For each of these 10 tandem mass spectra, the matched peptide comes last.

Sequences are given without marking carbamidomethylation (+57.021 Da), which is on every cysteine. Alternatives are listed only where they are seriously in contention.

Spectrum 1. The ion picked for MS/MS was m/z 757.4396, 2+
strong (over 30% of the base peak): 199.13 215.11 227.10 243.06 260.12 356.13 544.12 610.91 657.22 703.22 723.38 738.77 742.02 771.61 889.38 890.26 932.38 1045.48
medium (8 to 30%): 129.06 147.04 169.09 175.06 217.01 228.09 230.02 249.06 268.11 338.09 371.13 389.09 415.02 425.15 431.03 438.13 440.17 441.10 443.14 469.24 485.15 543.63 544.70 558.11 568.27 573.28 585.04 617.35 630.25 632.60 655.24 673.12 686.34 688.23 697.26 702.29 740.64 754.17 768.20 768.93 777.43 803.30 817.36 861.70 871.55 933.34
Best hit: ILEIIETEAIEIK - confident
Monoisotopic mass: 1512.8651 Da; Protein's organism: Trichodesmium erythraeum; Observed mass: 1512.865 Da
Fragment matches: 129.06 -> y1-H2O; 147.04 -> y1; 199.13 -> a2; 227.10 -> b2; 260.12 -> y2; 338.09 -> b3-H2O; 356.13 -> b3; 371.13 -> y3-H2O; 389.09 -> y3; 469.24 -> b4; 573.28 -> y5; 702.29 -> y6; 803.30 -> y7; 932.38 -> y8; 933.34 -> y8 M+1; 1045.48 -> y9

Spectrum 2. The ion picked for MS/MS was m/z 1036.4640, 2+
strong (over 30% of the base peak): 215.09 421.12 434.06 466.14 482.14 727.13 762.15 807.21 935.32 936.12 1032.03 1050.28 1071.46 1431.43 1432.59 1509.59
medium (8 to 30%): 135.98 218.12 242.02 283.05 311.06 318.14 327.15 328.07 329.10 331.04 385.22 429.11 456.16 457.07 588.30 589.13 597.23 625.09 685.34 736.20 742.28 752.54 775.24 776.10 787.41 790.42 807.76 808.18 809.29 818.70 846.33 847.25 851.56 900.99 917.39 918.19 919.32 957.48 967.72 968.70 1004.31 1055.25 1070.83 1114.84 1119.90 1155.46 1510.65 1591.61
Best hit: GIFYCPGNIDQPEDYQR - fairly confident
Monoisotopic mass: 2070.9105 Da; Protein's organism: Trichodesmium erythraeum; Observed mass: 2070.913 Da
Fragment matches: 135.98 -> immonium Y; 318.14 -> b3; 466.14 -> y3; 787.41 -> y13-H2O^2+; 807.21 -> y6; 917.39 -> y7-H2O; 918.19 -> y7-H2O M+1; 935.32 -> y7; 936.12 -> y7 M+1; 1004.31 -> b9-H2O; 1050.28 -> y8; 1431.43 -> y12; 1591.61 -> y13

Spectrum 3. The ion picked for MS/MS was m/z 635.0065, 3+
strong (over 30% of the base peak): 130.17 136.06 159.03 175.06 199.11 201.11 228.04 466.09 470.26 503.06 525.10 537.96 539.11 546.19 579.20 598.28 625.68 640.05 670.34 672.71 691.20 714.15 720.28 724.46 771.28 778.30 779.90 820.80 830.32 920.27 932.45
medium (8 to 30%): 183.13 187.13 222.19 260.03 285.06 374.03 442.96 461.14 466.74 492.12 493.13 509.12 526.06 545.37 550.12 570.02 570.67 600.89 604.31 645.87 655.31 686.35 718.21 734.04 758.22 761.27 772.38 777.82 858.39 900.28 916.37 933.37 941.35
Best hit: LLSETLNLSPDSPEFIK - fairly confident
Monoisotopic mass: 1901.9986 Da; Protein's organism: Trichodesmium erythraeum; Observed mass: 1901.998 Da
Fragment matches: 199.11 -> a2; 260.03 -> y2; 442.96 -> b8^2+; 466.74 -> y8^2+; 720.28 -> y6; 771.28 -> b7; 932.45 -> y8; 933.37 -> y8 M+1

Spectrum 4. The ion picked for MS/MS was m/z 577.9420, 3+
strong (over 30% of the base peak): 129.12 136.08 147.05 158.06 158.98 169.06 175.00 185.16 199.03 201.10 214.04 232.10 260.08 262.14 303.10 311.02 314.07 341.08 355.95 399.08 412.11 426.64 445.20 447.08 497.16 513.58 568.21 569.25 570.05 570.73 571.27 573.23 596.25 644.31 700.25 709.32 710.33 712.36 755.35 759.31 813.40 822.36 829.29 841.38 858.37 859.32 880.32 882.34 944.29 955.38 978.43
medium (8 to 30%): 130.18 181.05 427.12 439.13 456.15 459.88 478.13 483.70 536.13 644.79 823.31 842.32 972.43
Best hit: ESDLFNANMHQANLK - confident
Monoisotopic mass: 1730.8046 Da; Protein's organism: Trichodesmium erythraeum; Observed mass: 1730.804 Da
Fragment matches: 147.05 -> y1; 260.08 -> y2; 427.12 -> b4-H2O; 445.20 -> y4; 478.13 -> y8^2+; 513.58 -> y9^2+; 570.73 -> y10^2+; 573.23 -> y5; 644.31 -> b11^2+ or y11^2+; 710.33 -> y6; 841.38 -> y7; 955.38 -> y8

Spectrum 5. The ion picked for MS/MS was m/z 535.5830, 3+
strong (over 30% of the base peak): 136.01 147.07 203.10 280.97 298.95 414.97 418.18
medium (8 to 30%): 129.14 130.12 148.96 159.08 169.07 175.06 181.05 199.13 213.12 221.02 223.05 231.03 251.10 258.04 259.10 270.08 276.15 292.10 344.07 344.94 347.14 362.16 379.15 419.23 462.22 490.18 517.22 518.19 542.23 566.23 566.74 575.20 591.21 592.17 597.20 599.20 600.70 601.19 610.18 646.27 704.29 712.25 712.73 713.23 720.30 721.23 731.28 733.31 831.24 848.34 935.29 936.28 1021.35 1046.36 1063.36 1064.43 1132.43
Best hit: YQLHQSQEEWEK - confident
Monoisotopic mass: 1603.7267 Da; Protein's organism: Trichodesmium erythraeum; Observed mass: 1603.727 Da
Fragment matches: 136.01 -> immonium Y; 147.07 -> y1; 159.08 -> immonium W; 203.10 -> b3^2+; 276.15 -> y2; 292.10 -> b2; 379.15 -> b6^2+; 462.22 -> y3; 542.23 -> b4; 591.21 -> y4; 600.70 -> y9^2+; 720.30 -> y5; 848.34 -> y6; 935.29 -> y7; 936.28 -> y7 M+1; 1063.36 -> y8

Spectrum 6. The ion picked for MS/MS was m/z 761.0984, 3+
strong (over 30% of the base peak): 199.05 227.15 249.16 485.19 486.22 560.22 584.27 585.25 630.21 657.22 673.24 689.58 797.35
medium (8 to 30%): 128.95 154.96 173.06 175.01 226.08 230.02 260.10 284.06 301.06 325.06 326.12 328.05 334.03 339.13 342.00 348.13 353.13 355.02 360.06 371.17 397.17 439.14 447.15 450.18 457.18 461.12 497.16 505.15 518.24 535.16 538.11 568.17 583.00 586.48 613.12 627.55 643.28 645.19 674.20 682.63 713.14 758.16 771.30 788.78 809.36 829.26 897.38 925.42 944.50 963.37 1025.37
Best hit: LLVAYIVPETEGAQNVVPQLK - confident
Monoisotopic mass: 2280.2729 Da; Protein's organism: Trichodesmium erythraeum; Observed mass: 2280.273 Da
Fragment matches: 128.95 -> y1-H2O; 199.05 -> a2; 227.15 -> b2; 260.10 -> y2; 326.12 -> b3; 371.17 -> y3-NH3; 397.17 -> b4; 485.19 -> y4; 560.22 -> b5; 584.27 -> y5; 643.28 -> b12^2+; 673.24 -> b6; 674.20 -> b6 M+1; 797.35 -> y7; 925.42 -> y8

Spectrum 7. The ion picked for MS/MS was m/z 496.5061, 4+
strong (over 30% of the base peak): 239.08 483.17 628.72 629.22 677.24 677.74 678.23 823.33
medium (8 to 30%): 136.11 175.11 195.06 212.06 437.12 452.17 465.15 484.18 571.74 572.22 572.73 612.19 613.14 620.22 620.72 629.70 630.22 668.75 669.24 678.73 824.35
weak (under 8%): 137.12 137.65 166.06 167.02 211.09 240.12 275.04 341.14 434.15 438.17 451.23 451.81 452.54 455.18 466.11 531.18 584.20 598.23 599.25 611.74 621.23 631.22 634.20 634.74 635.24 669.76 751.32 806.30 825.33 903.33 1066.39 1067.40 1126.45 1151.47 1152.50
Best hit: HTPFFPNYRPQFYIR - confident
Monoisotopic mass: 1981.9951 Da; Protein's organism: Trichodesmium erythraeum; Observed mass: 1981.995 Da
Fragment matches: 136.11 -> immonium Y; 175.11 -> y1; 211.09 -> a2; 239.08 -> b2; 434.15 -> y3-NH3; 451.23 -> y3; 452.17 -> y10^3+; 465.15 -> b4-H2O; 466.11 -> b4-H2O M+1; 483.17 -> b4; 484.18 -> b4 M+1; 571.74 -> y8^2+ or b9-H2O^2+; 598.23 -> y4; 612.19 -> b5-H2O; 613.14 -> b5-H2O M+1; 620.22 -> b10-H2O^2+ or y9-NH3^2+; 628.72 -> y9^2+; 677.74 -> y10^2+; 806.30 -> y6-NH3; 823.33 -> y6

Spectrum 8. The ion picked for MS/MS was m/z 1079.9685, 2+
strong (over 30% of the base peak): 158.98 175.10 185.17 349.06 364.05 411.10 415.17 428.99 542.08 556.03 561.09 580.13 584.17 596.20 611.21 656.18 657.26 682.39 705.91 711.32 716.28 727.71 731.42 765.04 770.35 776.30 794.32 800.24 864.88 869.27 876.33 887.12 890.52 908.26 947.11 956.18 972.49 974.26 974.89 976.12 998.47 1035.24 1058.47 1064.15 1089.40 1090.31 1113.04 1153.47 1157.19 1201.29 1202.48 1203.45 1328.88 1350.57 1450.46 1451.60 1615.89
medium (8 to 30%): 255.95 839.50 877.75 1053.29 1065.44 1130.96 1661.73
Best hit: ETDTM[Oxidation]DTFIDSSWYYLR - fairly confident
Monoisotopic mass: 2157.9201 Da; Protein's organism: Trichodesmium erythraeum; Observed mass: 2157.922 Da
Fragment matches: 158.98 -> immonium W; 175.10 -> y1; 428.99 -> b4-H2O; 596.20 -> y4-H2O; 800.24 -> y5; 887.12 -> y6; 974.26 -> y7; 1053.29 -> b9-NH3; 1089.40 -> y8; 1090.31 -> y8 M+1; 1202.48 -> y9; 1450.46 -> y11

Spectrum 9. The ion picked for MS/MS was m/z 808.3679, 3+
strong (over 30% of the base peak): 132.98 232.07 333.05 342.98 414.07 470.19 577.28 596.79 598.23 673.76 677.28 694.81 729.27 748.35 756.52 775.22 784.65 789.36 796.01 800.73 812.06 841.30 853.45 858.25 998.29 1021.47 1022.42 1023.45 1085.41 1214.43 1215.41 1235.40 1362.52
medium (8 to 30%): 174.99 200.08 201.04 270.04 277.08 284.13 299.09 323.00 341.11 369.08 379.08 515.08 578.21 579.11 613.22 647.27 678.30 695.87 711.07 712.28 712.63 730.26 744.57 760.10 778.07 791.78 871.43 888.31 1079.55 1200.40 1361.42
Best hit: EACAFLNQQFENLEMQTHGR - confident
Monoisotopic mass: 2422.0794 Da; Protein's organism: Trichodesmium erythraeum; Observed mass: 2422.082 Da
Fragment matches: 174.99 -> y1; 201.04 -> b2; 232.07 -> y2; 333.05 -> a3; 369.08 -> y3; 414.07 -> b4-H2O; 470.19 -> y4; 579.11 -> b5; 598.23 -> y5; 729.27 -> y6; 730.26 -> y6 M+1; 858.25 -> y7; 1085.41 -> y9; 1214.43 -> y10; 1361.42 -> y11

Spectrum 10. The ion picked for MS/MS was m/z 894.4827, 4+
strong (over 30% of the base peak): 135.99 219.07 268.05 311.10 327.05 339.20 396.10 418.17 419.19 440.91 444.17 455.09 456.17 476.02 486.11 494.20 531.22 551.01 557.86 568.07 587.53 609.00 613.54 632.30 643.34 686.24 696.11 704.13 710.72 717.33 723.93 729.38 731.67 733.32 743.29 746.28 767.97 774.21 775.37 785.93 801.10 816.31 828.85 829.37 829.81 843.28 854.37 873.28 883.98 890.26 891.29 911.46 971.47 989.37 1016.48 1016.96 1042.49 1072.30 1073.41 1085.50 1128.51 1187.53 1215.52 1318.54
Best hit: FVENTIDAVAAAQTIFNLPIKDEYPAVLLAEAK - fairly confident
Monoisotopic mass: 3573.8971 Da; Protein's organism: Trichodesmium erythraeum; Observed mass: 3573.902 Da
Fragment matches: 135.99 -> immonium Y; 219.07 -> a2; 418.17 -> y4; 531.22 -> y5; 704.13 -> b6; 743.29 -> y7; 911.46 -> y9; 989.37 -> b9; 1016.48 -> y18^2+; 1187.53 -> y21^2+; 1318.54 -> y12

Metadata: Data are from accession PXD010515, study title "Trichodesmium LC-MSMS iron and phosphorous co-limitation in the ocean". This one is from Trichodesmium erythraeum IMS101. Sample details: strain: IMS101. The peptides come from proteins digested with trypsin. Measurements were performed with Orbitrap Fusion as the instrument. Expect fragment mass errors of up to 0.5 m/z.